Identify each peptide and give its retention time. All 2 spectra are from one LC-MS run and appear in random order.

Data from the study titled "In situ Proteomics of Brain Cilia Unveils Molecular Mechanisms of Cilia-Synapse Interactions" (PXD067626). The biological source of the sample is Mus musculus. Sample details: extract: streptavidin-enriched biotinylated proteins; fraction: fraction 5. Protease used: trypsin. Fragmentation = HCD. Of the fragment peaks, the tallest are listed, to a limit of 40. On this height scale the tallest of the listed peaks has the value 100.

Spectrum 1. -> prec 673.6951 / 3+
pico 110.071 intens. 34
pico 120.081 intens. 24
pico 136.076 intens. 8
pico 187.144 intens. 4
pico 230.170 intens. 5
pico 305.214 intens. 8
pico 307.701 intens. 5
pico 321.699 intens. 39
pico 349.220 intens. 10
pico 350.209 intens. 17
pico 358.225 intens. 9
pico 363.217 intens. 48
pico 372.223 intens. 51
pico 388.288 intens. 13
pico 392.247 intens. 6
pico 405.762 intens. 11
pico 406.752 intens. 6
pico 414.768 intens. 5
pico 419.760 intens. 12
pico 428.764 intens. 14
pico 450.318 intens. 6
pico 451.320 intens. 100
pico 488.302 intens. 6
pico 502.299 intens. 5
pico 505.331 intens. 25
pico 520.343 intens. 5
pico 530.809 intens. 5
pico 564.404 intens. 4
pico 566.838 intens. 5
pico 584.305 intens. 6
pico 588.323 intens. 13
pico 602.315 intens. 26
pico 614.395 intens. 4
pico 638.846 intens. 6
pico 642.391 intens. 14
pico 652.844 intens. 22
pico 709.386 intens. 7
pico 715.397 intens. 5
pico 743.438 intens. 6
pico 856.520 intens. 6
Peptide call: [TMTpro]-SLHTLFGDELC[Trioxidation]K[TMTpro]
Confidence in the match: fairly confident
Could also be: none
Annotated peaks: 451.320 y(1), 602.315 y(2), 715.397 y(3), 392.247 b(1), 505.331 b(2), 642.391 b(3), 321.699 b(3)^2+, 743.438 b(4), 372.223 b(4)^2+, 856.520 b(5), 428.764 b(5)^2+, 502.299 b(6)^2+, 530.809 b(7)^2+, 588.323 b(8)^2+, 652.844 b(9)^2+, 709.386 b(10)^2+, 584.305 y(2)-H2O, 363.217 b(4)-H2O^2+, 419.760 b(5)-H2O^2+, 614.395 a(3), 110.071 imm H, 120.081 imm F, 305.214 cleaved tag
Eluted at 52.2 min

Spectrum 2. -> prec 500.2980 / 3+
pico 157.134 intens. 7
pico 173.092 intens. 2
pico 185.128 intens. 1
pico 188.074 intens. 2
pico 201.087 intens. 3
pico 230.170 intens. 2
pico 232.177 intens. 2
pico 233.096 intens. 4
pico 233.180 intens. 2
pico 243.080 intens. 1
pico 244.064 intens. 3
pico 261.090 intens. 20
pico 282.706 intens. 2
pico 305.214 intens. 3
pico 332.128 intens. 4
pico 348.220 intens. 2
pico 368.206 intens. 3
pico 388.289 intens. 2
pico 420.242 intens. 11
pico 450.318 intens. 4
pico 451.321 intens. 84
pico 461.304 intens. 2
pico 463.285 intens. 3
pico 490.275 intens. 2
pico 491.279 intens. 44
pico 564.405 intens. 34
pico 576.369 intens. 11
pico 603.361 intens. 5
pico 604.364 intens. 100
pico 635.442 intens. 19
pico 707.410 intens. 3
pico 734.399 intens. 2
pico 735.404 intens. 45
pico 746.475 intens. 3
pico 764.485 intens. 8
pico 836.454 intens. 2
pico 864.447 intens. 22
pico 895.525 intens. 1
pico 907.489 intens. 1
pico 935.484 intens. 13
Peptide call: [TMTpro]-DAIMEAIK[TMTpro]
Confidence in the match: confident
Could also be: none
Annotated peaks: 451.321 y(1), 564.405 y(2), 282.706 y(2)^2+, 635.442 y(3), 764.485 y(4), 895.525 y(5), 420.242 b(1), 491.279 b(2), 604.364 b(3), 735.404 b(4), 864.447 b(5), 935.484 b(6), 746.475 y(4)-H2O, 463.285 a(2), 576.369 a(3), 707.410 a(4), 836.454 a(5), 907.489 a(6), 157.134 internal AI-CO, 173.092 internal EA-CO, 185.128 internal AI, 201.087 internal EA, 233.096 internal ME-CO, 243.080 internal ME-H2O, 261.090 internal ME, 332.128 internal MEA, 305.214 cleaved tag
Eluted at 45.0 min